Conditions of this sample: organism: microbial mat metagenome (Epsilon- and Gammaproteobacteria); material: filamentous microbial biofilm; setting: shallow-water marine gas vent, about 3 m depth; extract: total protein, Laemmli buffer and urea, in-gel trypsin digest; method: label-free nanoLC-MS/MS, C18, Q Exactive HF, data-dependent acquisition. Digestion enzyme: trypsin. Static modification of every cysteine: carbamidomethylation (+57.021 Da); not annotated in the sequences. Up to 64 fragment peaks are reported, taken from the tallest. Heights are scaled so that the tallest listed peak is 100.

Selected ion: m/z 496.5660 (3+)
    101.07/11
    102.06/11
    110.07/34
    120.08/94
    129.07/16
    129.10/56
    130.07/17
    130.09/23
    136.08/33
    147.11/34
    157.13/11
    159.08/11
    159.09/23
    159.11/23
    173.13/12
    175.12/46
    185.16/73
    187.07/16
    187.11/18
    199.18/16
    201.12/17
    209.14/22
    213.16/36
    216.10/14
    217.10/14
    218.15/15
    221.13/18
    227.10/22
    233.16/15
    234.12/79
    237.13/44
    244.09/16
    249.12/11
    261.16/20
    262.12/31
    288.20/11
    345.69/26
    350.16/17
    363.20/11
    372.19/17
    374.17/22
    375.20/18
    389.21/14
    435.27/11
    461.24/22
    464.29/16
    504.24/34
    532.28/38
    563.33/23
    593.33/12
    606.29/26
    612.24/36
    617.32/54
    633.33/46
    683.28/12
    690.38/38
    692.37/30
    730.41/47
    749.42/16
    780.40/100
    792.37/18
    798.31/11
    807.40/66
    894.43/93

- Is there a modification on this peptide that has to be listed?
  None.

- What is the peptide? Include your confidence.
  #1 HVMEDADPEFVAK	99%

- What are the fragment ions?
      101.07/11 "?"
    102.06/11 "immonium E"
    110.07/34 "immonium H"
    120.08/94 "immonium F"
    129.07/16 "?"
    129.10/56 "y1-H2O"
    130.07/17 "?"
    130.09/23 "y1-NH3"
    136.08/33 "?"
    147.11/34 "y1"
    157.13/11 "?"
    159.08/11 "?"
    159.09/23 "?"
    159.11/23 "y3²⁺"
    173.13/12 "?"
    175.12/46 "?"
    185.16/73 "?"
    187.07/16 "?"
    187.11/18 "?"
    199.18/16 "?"
    201.12/17 "y2-NH3"
    209.14/22 "a2"
    213.16/36 "?"
    216.10/14 "?"
    217.10/14 "?"
    218.15/15 "y2"
    221.13/18 "?"
    227.10/22 "?"
    233.16/15 "?"
    234.12/79 "?"
    237.13/44 "b2"
    244.09/16 "?"
    249.12/11 "?"
    261.16/20 "?"
    262.12/31 "?"
    288.20/11 "?"
    345.69/26 "y6²⁺"
    350.16/17 "b3-H2O"
    363.20/11 "?"
    372.19/17 "?"
    374.17/22 "PEF internal"
    375.20/18 "?"
    389.21/14 "?"
    435.27/11 "?"
    461.24/22 "?"
    464.29/16 "y4"
    504.24/34 "?"
    532.28/38 "?"
    563.33/23 "?"
    593.33/12 "y5"
    606.29/26 "?"
    612.24/36 "b5"
    617.32/54 "?"
    633.33/46 "?"
    683.28/12 "b6"
    690.38/38 "y6"
    692.37/30 "?"
    730.41/47 "?"
    749.42/16 "?"
    780.40/100 "?"
    792.37/18 "?"
    798.31/11 "b7"
    807.40/66 "?"
    894.43/93 "?"

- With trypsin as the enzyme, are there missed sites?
  No, none.

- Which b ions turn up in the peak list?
  b2, b5, b6 and b7.

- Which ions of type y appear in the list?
  y1, y2, y3, y4, y5 and y6.